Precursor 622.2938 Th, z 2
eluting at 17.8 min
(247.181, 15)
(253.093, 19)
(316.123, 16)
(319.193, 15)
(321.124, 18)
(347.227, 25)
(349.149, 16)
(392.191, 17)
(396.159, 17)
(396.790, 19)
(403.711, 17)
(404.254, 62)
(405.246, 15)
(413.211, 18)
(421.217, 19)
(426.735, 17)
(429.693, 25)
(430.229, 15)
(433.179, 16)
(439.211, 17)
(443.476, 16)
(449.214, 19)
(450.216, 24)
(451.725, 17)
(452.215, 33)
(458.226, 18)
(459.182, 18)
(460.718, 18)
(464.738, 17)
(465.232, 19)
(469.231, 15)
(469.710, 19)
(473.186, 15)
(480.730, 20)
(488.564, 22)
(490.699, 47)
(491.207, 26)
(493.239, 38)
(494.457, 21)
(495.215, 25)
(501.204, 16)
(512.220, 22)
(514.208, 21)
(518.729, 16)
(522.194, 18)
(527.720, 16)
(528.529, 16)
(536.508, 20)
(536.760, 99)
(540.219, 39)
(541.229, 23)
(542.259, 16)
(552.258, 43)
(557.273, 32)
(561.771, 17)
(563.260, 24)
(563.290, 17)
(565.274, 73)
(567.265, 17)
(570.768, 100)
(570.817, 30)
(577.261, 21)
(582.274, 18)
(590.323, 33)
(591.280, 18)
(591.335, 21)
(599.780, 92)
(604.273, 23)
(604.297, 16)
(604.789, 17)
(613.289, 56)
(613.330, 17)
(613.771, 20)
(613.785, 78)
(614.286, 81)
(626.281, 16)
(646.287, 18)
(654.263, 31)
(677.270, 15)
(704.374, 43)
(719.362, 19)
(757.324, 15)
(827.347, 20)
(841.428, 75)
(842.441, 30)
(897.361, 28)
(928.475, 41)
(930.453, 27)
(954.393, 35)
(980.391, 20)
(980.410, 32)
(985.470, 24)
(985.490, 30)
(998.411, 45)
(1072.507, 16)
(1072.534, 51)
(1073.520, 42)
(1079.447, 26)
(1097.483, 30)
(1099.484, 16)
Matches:
1) (cam)-GGSGSHNWGTVK - fairly confident, 85%
PTMs: carbamidomethylation on the N-terminus
Formula: C52H78N18O18
Precursor error: -0.9 ppm
Matched intensity: 40%
Backbone bonds with an ion: 11 of 11
Source protein: SERPINE1 mRNA-binding protein 1 (SERBP1, Q8NC51)
Protein positions: 217-228
Observed mass: 1242.573 Da
Marked peaks: [(347.227, "y3 +TVK"), (404.254, "y4 +G"), (590.323, "y5 +W"), (704.374, "y6 +N"), (841.428, "y7 +H"), (421.217, "y7++"), (928.475, "y8 +S"), (464.738, "y8++"), (985.490, "y9 +G"), (493.239, "y9++"), (1072.507, "y10 +S"), (536.760, "y10++"), (565.274, "y11++ +G"), (316.123, "b4"), (540.219, "b6 +SH"), (654.263, "b7 +N"), (897.361, "b9 +WG"), (998.411, "b10 +T"), (1097.483, "b11 +V"), (980.391, "b10-H2O"), (490.699, "b10-H2O++"), (1079.447, "b11-H2O"), (512.220, "a6"), (613.289, "precursor-H2O++"), (613.785, "precursor-NH3++"), (495.215, "HNWG internal"), (614.286, "precursor-NH3++ isotope")]

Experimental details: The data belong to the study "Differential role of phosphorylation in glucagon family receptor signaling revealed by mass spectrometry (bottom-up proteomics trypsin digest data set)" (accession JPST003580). The sample derives from Homo sapiens. The peptides result from digestion with trypsin.